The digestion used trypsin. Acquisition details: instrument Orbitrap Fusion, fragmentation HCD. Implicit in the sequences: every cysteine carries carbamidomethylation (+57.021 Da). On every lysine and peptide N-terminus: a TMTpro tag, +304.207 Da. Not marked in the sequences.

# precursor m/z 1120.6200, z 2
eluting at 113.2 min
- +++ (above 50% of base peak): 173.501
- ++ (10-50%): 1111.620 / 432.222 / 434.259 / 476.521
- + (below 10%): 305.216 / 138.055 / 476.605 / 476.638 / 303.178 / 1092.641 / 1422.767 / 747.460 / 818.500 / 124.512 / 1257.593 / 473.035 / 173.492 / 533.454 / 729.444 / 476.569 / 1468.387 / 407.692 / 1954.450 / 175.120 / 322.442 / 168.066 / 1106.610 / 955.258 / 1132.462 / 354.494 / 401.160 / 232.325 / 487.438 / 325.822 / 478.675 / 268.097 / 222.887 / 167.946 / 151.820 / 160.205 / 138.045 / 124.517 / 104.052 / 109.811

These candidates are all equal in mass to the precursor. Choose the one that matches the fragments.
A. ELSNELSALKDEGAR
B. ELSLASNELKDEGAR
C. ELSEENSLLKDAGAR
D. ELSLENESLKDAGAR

Option: B; peptide: ELSLASNELKDEGAR. Count the b and y ions that match: 5 for A, 8 for B, 3 for C and 4 for D.

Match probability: 0.99
Peak annotations: y1 175.120 | y3 303.178 | y4 432.222 | y7 1092.641 | y10 1422.767 | b1 434.259 | b4 747.460 | b5 818.500 | b4-H2O 729.444 | parent-H2O^2+ 1111.620 | intact tag 305.216